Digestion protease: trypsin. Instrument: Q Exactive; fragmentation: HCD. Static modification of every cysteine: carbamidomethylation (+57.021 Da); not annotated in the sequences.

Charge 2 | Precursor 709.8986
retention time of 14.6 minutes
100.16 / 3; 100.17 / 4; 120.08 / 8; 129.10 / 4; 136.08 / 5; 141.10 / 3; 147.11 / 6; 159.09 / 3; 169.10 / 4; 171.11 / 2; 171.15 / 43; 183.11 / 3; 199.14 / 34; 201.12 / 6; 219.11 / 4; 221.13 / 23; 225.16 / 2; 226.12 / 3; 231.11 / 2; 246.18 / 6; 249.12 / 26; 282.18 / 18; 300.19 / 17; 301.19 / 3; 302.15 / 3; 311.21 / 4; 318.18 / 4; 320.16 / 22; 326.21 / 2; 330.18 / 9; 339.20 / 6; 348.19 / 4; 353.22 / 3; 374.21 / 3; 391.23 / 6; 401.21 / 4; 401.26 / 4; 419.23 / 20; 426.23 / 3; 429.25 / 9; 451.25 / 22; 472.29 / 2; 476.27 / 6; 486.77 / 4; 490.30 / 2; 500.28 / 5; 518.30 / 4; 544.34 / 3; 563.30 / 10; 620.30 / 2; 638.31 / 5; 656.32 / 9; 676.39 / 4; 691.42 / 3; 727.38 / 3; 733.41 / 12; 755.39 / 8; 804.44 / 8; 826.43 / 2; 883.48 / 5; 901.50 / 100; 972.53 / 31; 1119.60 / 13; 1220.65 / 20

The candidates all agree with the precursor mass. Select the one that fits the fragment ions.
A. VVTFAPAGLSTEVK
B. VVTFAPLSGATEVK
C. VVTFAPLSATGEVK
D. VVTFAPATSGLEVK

Answer: A, VVTFAPAGLSTEVK.

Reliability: 0.99
Annotated peaks:
- y1, 147.11
- y2, 246.18
- y4, 476.27
- y5, 563.30
- y6, 676.39
- y7, 733.41
- y8, 804.44
- y9, 901.50
- y9(2+), 451.25
- y10, 972.53
- y10(2+), 486.77
- y11, 1119.60
- y12, 1220.65
- b2, 199.14
- b3, 300.19
- b5, 518.30
- y1-H2O, 129.10
- y9-H2O, 883.48
- b3-H2O, 282.18
- b4-H2O, 429.25
- b5-H2O, 500.28
- a2, 171.15
- a5, 490.30
- int AP-CO, 141.10
- int AP, 169.10
- int GL, 171.11
- int VT-H2O, 183.11
- int VT, 201.12
- int FA, 219.11
- int TF-CO, 221.13
- int PAG, 226.12
- int TF, 249.12
- int TFA-H2O, 302.15
- int TFA, 320.16
- int VTF-H2O, 330.18
- int PAGL, 339.20
- int VTF, 348.19
- int VTFA, 419.23
- int PAGLS, 426.23
- F immonium, 120.08